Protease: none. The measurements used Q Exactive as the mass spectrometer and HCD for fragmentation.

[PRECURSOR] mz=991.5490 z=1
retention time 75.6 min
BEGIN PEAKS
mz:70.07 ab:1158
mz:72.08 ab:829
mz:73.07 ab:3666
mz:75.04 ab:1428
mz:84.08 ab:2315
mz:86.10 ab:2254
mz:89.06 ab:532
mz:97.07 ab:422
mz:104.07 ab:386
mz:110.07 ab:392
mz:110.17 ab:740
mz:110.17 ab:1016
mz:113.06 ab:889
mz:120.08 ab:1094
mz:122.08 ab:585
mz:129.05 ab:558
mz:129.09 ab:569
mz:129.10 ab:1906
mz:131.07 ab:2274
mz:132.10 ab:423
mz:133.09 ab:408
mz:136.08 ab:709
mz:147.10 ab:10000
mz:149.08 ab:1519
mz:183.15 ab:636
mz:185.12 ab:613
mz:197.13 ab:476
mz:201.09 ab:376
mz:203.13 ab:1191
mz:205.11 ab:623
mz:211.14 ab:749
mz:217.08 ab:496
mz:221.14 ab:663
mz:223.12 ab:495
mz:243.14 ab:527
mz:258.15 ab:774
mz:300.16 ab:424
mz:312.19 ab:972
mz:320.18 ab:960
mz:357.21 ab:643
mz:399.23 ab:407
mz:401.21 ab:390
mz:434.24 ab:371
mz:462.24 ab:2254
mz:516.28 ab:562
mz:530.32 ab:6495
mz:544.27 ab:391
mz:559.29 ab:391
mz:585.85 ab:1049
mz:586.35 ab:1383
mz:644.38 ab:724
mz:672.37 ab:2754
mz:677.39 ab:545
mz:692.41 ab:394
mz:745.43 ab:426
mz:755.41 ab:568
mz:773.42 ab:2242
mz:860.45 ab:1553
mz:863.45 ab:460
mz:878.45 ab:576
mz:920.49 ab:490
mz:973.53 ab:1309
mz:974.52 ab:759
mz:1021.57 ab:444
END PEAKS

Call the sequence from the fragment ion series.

The neutral mass calculated from the precursor m/z 991.5490 and charge 1+ is 990.542 Da.

Series: y; read from: C-terminus; start: water plus a proton (19.018):
y1 132.10: +113.08 = L/I
y3 320.18: +188.08 = perhaps G + M, or S + T (order unknown)
y5 530.32: +210.14 = perhaps L/I + P (order unknown)
y6 677.39: +147.07 = F
y? 863.45: +186.06 = perhaps W, or A + D, or E + G (order unknown)
Mass difference, last y ion to MH+: 128.10 = K

b series, read from the N-terminus, beginning at a proton (1.007):
b2 258.15: +257.14 = perhaps E + K, or R + T (order unknown)
b4 462.24: +204.09 = perhaps F + G (order unknown)
b5 559.29: +97.05 = P
b6 672.37: +113.08 = L/I
b7 773.42: +101.05 = T
b8 860.45: +87.03 = S
MH+ - H2O - last b ion: 113.09 = L/I

Between the cleavages of b 258.15 and y 863.45, by the precursor mass: 129.04 = E
Between the cleavages of b 258.15 and y 677.39, by the precursor mass: 57.02 = G

Sequence matched: KEGFPITSL (theoretical mass 990.539 Da). Note that the steps do not separate L from I.

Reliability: 99%
Matched peaks:
70.07: imm. P
84.08: imm. K-17
86.10: imm. L/I
120.08: imm. F
132.10: y_1
258.15: b_2
312.19: int. PIT
320.18: y_3
399.23: int. PITS
434.24: a_4
462.24: b_4
530.32: y_5
559.29: b_5
672.37: b_6
677.39: y_6
755.41: b_7-18
773.42: b_7
860.45: b_8
863.45: y_8
973.53: parent-18
974.52: parent-17